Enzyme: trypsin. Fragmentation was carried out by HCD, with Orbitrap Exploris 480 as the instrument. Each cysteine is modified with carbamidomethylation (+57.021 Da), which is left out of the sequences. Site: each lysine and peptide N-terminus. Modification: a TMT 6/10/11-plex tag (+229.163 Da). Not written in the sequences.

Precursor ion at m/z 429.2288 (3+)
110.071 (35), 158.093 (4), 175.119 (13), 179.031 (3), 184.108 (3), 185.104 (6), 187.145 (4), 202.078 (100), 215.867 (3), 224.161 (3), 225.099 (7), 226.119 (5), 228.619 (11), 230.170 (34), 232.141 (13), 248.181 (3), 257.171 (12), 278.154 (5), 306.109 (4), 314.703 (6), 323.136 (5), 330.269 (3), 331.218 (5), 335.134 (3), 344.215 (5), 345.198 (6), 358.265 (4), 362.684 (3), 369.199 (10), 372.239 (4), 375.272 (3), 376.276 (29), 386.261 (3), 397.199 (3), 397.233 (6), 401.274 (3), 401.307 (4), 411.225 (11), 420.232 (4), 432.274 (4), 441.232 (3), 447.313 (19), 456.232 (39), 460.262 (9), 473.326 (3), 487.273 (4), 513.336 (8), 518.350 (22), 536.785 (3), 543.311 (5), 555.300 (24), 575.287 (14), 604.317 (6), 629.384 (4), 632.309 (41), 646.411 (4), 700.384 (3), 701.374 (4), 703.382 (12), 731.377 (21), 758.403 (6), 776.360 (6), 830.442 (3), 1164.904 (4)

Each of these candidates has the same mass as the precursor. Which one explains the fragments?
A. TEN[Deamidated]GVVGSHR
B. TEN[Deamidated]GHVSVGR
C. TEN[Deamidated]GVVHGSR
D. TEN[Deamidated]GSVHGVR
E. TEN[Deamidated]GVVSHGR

E - TEN[Deamidated]GVVSHGR. Matched fragment ions of the b and y series: 11 for A, 6 for B, 11 for C, 5 for D and 14 for E.

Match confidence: almost certain
Peak labels: y1 175.119 | y2 232.141 | y3 369.199 | y3^2+ 185.104 | y4 456.232 | y4^2+ 228.619 | y5 555.300 | y5^2+ 278.154 | b1 331.218 | b2 460.262 | b3 575.287 | b4 632.309 | b5 731.377 | b6 830.442 | y1-NH3 158.093 | a4 604.317 | a5 703.382 | imm(H) 110.071 | cleaved tag 230.170